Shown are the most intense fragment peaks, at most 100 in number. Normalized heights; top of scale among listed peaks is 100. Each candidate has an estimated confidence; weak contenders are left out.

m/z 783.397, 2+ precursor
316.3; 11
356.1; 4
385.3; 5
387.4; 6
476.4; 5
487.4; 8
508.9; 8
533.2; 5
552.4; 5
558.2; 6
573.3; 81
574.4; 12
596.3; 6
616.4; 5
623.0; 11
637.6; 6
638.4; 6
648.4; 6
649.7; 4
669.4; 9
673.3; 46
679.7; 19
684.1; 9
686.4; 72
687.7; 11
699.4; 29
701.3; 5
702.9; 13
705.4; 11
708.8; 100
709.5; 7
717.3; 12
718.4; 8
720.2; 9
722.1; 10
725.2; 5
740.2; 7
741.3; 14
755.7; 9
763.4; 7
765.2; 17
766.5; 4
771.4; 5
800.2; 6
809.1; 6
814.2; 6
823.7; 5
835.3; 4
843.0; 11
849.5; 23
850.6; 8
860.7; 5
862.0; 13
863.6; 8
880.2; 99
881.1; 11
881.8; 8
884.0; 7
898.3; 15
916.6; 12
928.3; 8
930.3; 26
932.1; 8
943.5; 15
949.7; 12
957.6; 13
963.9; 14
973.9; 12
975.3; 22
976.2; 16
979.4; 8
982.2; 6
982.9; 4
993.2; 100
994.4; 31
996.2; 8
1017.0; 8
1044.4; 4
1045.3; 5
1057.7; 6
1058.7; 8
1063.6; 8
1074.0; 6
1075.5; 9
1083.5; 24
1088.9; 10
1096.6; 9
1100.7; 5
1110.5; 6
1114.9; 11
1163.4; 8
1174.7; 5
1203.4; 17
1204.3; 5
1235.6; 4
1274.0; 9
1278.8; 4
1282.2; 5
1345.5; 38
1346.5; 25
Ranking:
  TAFYSFYLPIAAAM (prob. 99%)
Mods: none; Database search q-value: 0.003; Source protein: Farnesyl pyrophosphate synthase (FDPS, P14324); Organism: Homo sapiens; Neutral mass: 1564.779 Da; Cleavage: one end was not made by the enzyme
Ions assigned:
  573.3 y(6)
  686.4 y(7)
  849.5 y(8)
  1083.5 y(10)
  717.3 b(6)
  880.2 b(7)
  993.2 b(8)
  1203.4 b(10)
  1345.5 b(12)
  699.4 b(6)-H2O
  975.3 b(8)-H2O
  574.4 y(6) M+1
  850.6 y(8) M+1
  881.1 b(7) M+1
  976.2 b(8)-H2O M+1
  994.4 b(8) M+1
  1204.3 b(10) M+1
  1346.5 b(12) M+1

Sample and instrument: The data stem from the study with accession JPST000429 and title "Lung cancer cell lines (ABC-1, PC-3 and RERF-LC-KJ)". Species of origin: Homo sapiens. Sample conditions: strain: ABC-1; material: cells; health: lung adenocarcinoma. Enzymatic digestion was performed using trypsin. Which instrument and fragmentation? LTQ Orbitrap and CID. The fragment scans are low resolution (about ±0.5 m/z).